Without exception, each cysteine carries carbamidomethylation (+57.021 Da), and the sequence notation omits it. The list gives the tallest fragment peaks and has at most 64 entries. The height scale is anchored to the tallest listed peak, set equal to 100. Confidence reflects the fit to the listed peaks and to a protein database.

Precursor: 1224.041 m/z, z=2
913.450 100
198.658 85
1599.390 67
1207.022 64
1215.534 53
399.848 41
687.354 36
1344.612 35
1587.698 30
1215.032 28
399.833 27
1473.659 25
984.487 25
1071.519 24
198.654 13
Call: QNSESGEKNEGSESAPEGQAQQR
Probability: 0.90
Mods: none
Explained intensity: 55%
Bonds covered: 7 of 22
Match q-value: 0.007
From protein: Y-box-binding protein 1 (YBX1, P67809)
Observed mass: 2446.067 Da
Cleavage: one end was not made by the enzyme
Assigned peaks: 687.354 = y6, 913.450 = y8, 984.487 = y9, 1071.519 = y10, 1344.612 = y13, 1473.659 = y14, 1587.698 = y15, 1215.032 = parent-H2O++, 1215.534 = parent-NH3++

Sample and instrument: Sample source (organism): Homo sapiens. Sample details: strain: U2OS; material: cells; genotype: stable HA-RelA expression; treatment: etoposide; dose: 50 µM; time: 120 min; medium: DMEM with 10% FBS; extract: anti-HA RelA immunoprecipitation, TiO2 phosphopeptide enrichment. Peptides were produced with trypsin as the protease. Acquisition: HCD on Q Exactive HF.